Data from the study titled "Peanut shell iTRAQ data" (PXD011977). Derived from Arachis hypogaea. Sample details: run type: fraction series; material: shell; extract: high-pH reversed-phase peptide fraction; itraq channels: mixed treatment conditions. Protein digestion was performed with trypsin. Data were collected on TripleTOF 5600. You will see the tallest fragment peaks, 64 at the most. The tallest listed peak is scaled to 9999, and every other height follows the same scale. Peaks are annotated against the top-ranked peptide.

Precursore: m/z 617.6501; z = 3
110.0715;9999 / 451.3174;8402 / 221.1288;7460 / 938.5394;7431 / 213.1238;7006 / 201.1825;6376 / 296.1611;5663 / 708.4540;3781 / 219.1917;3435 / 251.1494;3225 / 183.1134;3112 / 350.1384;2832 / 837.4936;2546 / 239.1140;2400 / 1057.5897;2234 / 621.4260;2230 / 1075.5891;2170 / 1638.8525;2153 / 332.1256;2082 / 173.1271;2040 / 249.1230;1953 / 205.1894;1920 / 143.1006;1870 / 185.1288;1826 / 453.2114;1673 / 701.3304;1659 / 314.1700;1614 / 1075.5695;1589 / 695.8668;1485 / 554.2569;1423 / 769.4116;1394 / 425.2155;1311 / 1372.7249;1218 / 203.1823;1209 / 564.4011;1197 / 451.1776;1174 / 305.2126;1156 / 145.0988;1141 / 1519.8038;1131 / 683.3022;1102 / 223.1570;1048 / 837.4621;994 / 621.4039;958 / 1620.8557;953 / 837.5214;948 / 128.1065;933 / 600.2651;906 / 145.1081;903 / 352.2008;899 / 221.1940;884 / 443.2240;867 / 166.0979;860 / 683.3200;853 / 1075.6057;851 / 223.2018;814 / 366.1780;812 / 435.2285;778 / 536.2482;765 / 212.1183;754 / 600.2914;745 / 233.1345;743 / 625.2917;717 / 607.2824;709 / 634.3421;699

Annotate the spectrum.
mz,ion
110.0715,immonium H
185.1288,a2
213.1238,b2
221.1288,int TF-CO
223.1570,int LH-CO
239.1140,int HT
249.1230,int TF
251.1494,int LH
296.1611,b3-H2O
305.2126,tag ion
314.1700,b3
332.1256,int FSD-H2O
350.1384,int FSD
352.2008,int LHT
366.1780,int DLH
435.2285,int VTFS
443.2240,b4-H2O
451.1776,int TFSD
451.3174,y1
453.2114,int SDLH
564.4011,y2
621.4260,y3
695.8668,y10(2+)
708.4540,y4
769.4116,y11(2+)
837.4936,y5
938.5394,y6
1057.5897,y7-H2O
1075.6057,y7
1372.7249,y10-H2O
1519.8038,y11-H2O
1620.8557,y12-H2O
1638.8525,y12

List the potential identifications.
- [Acetyl]-AVTFSDLHTESGLK[iTRAQ8plex] (prob. 99%)

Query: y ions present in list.
y1, y2, y3, y4, y5, y6, y7, y10, y11 and y12.

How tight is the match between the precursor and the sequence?
The mass error is -23.9 ppm, as the calculated m/z is 617.6649.

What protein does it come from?
Translation elongation factor EF1B beta/delta subunit guanine nucleotide exchange domain-containing protein (Ahy_B03g068326, A0A445A9D0), residues 2 to 15.

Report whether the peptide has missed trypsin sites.
None were missed.